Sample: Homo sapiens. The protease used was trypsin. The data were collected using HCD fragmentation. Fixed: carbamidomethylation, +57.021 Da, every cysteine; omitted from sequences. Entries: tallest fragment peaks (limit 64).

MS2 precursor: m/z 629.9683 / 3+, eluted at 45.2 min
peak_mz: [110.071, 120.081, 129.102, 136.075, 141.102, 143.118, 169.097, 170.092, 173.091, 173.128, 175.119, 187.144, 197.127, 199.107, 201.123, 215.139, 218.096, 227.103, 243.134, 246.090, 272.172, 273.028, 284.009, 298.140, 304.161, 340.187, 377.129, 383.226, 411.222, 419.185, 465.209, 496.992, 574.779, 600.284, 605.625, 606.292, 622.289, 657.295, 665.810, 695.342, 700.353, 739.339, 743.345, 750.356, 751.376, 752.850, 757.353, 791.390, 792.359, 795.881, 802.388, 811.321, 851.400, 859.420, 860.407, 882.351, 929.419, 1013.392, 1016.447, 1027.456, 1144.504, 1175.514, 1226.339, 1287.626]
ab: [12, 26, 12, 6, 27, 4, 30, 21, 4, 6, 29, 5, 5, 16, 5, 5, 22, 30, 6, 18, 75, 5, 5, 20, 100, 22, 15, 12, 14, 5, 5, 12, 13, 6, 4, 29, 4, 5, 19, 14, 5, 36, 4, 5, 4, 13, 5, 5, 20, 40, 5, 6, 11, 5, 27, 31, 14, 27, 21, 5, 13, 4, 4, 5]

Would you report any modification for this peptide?
Yes - deamidation on Q8.

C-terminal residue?
Arginine, written R.

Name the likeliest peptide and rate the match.
APELFSVQ[Deamidated]SHCVIDER (prob. 0.99)

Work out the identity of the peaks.
110.071: H immonium; 120.081: F immonium; 141.102: a2; 169.097: b2; 175.119: y1; 199.107: PE-CO internal; 215.139: EL-CO internal; 227.103: PE internal; 243.134: EL internal; 298.140: b3; 304.161: y2; 340.187: PEL internal; 383.226: a4; 411.222: b4; 419.185: y3; 606.292: y15(3+); 622.289: y10(2+); 657.295: y11-NH3(2+); 665.810: y11(2+); 739.339: y12(2+); 795.881: y13(2+); 851.400: y14-H2O(2+); 860.407: y14(2+); 1144.504: y9